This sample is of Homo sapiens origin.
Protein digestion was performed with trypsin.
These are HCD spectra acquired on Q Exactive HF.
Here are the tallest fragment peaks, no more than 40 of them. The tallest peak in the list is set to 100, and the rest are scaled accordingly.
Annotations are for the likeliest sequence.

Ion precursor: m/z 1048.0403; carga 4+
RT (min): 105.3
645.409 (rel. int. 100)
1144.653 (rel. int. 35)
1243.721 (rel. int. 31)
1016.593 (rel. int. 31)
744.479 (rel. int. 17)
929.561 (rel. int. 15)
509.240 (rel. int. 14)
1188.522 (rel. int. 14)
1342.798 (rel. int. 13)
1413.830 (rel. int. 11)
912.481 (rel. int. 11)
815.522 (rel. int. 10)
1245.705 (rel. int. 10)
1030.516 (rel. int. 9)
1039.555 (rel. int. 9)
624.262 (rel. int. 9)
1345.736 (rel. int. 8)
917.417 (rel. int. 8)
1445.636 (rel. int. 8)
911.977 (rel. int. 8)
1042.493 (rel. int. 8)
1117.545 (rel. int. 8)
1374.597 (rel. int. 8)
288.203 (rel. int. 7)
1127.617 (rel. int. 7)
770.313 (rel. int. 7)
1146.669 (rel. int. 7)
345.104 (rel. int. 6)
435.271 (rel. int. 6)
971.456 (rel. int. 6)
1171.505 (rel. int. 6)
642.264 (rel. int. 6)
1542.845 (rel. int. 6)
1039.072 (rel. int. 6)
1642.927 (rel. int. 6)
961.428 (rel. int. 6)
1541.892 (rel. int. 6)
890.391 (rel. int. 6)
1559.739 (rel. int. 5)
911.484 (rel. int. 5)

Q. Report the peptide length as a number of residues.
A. The peptide has 39 residues.

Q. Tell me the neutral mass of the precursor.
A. With 1.00728 as the proton mass, (m/z − 1.00728) × 4 = 4188.132 Da.

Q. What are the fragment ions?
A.
288.203,y(2)+ +LR
435.271,y(3)+ +F
645.409,y(5)+ +PL
744.479,y(6)+ +V
815.522,y(7)+ +A
929.561,y(8)+ +N
1016.593,y(9)+ +S
1144.653,y(10)+ +Q
1243.721,y(11)+ +V
1342.798,y(12)+ +V
1413.830,y(13)+ +A
1541.892,y(14)+ +Q
1642.927,y(15)+ +T
345.104,b(3)+ +DDN
642.264,b(6)+ +PSL
917.417,b(8)+ +QF
1188.522,b(11)+ +EAA
1374.597,b(12)+ +W
1445.636,b(13)+ +A
1127.617,y(10)-NH3+
624.262,b(6)-H2O+
1171.505,b(11)-NH3+

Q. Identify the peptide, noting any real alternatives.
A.
1) DDNPSLQFEAAWALTNIASGTSEQTQAVVQSNAVPLFLR [fairly confident, 90%]

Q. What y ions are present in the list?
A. y2, y3, y5, y6, y7, y8, y9, y10, y11, y12, y13, y14 and y15.

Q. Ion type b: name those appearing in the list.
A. b3, b6, b8, b11, b12 and b13.

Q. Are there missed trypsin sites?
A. Missed cleavages: none.